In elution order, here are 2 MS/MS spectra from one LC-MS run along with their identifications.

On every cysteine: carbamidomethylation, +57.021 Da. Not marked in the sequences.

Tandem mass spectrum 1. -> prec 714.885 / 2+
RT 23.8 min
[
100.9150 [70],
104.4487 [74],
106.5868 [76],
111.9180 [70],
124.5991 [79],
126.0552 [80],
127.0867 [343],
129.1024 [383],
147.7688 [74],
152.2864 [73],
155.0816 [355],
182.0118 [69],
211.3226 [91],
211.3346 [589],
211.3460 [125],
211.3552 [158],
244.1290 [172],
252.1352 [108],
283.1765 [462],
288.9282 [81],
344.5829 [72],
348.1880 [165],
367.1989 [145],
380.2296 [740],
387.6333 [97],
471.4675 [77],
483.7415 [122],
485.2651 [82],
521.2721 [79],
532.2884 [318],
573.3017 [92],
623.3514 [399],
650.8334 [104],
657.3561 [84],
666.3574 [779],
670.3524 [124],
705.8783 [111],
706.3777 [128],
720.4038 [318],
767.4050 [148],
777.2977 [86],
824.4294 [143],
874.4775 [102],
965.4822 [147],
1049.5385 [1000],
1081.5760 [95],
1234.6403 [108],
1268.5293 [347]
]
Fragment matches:
348.1880,y4+
573.3017,y6+ +PQ
670.3524,y7+ +P
767.4050,y8+ +P
824.4294,y9+ +G
1049.5385,y11+ +PQ
666.3574,y14++ +PGK
252.1352,b3+ +PPG
380.2296,b4+ +K
1081.5760,b11+
129.1024,y1-H2O+
657.3561,y14-H2O++
532.2884,b11-H2O++
705.8783,precursor-H2O++
127.0867,int(PG-CO)
155.0816,int(PG)
283.1765,int(PGK)
706.3777,precursor-H2O++ iso1
Candidate: PPGKPQGPPPQGGSK - confident
Modifications: none
Calculated mass: 1427.7521 Da
Intensity explained: 57%
Protein: Basic salivary proline-rich protein 2 (PRB2, P02812)
Protein's organism: Homo sapiens

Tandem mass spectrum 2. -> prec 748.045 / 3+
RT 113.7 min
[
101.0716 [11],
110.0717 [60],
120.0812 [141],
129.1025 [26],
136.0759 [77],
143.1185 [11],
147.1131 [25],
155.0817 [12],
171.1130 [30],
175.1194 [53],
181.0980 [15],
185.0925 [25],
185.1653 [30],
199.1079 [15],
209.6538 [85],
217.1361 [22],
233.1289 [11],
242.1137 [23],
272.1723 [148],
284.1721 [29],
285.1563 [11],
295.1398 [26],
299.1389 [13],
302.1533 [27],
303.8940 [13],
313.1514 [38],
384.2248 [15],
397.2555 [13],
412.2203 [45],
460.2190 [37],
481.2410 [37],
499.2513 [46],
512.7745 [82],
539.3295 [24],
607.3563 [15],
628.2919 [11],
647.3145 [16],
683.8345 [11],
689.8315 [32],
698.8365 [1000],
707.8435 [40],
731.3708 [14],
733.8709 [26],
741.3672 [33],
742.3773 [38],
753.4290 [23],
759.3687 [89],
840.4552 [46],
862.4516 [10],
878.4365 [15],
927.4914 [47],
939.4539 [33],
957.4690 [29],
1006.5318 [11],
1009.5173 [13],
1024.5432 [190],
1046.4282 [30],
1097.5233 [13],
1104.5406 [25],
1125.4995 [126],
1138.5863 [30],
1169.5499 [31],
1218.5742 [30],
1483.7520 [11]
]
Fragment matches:
147.1131,y1+ +K
284.1721,y2+ +H
397.2555,y3+ +L
539.3295,y5+ +AA
753.4290,y7+ +DV
840.4552,y8+ +S
927.4914,y9+ +S
1024.5432,y10+ +P
512.7745,y10++
1138.5863,y11+ +N
1483.7520,y14+ +PTF
742.3773,y14++
155.0817,b2+ +PG
242.1137,b3+ +S
313.1514,b4+ +A
412.2203,b5+ +V
499.2513,b6+ +S
759.3687,b8+ +PY
957.4690,b10+ +PT
1104.5406,b11+ +F
1218.5742,b12+ +N
129.1025,y1-H2O+
1006.5318,y10-H2O+
733.8709,y14-NH3++
295.1398,b4-H2O+
481.2410,b6-H2O+
939.4539,b10-H2O+
285.1563,a4+
384.2248,a5+
731.3708,a8+
143.1185,int(AV-CO)
171.1130,int(AV)
181.0980,int(PT-H2O)
185.0925,int(SP)
199.1079,int(PT)
460.2190,int(PTFN)
110.0717,imm H
120.0812,imm F
136.0759,imm Y
Candidate: PGSAVSPYPTFNPSSDVAALHK - confident
Modifications: none
Calculated mass: 2241.1066 Da
Intensity explained: 45%
Protein: Annexin A1 (ANXA1, P04083)
Protein positions: 32-53
Protein's organism: Homo sapiens

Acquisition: Biological source: Homo sapiens. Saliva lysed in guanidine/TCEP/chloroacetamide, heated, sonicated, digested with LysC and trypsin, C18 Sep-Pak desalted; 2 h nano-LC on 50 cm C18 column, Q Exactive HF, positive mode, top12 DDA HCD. Experimental condition: material: stimulated saliva; extract: LysC and trypsin digest; method: nano-LC C18 reversed phase, Q Exactive HF, top12 DDA HCD. Fragmented by HCD.